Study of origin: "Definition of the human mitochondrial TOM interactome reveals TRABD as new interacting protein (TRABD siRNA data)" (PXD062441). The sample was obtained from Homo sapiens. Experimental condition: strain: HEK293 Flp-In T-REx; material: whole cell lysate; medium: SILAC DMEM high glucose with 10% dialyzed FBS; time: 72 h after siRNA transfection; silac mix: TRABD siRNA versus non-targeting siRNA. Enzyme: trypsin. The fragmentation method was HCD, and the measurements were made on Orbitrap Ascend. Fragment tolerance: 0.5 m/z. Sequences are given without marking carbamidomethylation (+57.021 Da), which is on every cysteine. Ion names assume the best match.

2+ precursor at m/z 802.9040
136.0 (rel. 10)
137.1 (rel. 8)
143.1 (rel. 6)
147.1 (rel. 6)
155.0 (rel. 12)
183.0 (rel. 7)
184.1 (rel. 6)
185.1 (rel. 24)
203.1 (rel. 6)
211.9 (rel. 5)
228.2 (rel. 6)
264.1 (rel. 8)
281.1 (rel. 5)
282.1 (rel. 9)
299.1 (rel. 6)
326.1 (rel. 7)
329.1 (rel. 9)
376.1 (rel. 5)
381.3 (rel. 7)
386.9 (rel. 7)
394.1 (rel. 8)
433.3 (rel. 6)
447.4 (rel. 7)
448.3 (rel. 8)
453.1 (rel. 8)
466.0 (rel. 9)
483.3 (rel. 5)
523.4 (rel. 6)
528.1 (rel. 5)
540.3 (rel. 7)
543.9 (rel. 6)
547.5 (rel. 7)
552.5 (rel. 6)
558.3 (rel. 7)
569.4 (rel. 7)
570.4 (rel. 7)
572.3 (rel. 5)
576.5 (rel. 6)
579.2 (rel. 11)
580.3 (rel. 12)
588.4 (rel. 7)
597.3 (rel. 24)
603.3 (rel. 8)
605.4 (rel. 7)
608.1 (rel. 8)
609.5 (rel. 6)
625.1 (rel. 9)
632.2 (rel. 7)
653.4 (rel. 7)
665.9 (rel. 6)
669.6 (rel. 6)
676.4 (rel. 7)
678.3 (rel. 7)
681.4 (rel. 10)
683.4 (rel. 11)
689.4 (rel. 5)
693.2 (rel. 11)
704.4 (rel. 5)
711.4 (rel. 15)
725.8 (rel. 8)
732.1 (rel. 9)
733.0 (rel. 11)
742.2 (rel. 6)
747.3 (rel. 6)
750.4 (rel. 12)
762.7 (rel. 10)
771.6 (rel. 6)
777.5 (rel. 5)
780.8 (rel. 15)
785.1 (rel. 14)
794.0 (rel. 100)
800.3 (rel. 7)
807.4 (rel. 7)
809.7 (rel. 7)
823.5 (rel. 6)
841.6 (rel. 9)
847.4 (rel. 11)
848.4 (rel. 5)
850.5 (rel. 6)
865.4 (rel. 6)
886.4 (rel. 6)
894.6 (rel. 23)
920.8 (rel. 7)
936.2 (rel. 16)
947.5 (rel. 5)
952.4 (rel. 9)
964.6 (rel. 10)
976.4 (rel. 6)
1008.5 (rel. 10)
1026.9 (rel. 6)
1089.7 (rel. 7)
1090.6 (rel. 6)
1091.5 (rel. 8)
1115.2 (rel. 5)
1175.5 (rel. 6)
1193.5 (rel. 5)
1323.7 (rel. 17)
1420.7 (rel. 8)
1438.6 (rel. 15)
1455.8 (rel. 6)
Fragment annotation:
  185.1 y1+
  264.1 b2-H2O+
  281.1 y2-H2O+
  282.1 b2+
  540.3 y4+
  579.2 b4-H2O+
  580.3 b4-NH3+
  597.3 b4+
  683.4 a5+
  693.2 b5-H2O+
  711.4 b5+
  794.0 parent-H2O++
  847.4 b7-H2O+
  865.4 b7+
  894.6 y8+
  947.5 b8-NH3+
  1008.5 y9+
  1175.5 b10-H2O+
  1193.5 b10+
  1323.7 y11+
  1438.6 y12+
Interpretation: R[+10.0083]DWENPGVTQLNR[+10.0083]
Confidence in the match: firm
Modified residues: a heavy SILAC label on R1 and a heavy SILAC label on R13 | Formula: C55[13C]12H105N15[15N]8O22 | Theoretical neutral mass: 1603.7970 Da | Mass error: -2.2 ppm | Bonds covered: 8 of 12 | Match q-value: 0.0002 | Residues the ladder does not order: W3-E4, P6-G7, V8-T9, L11-N12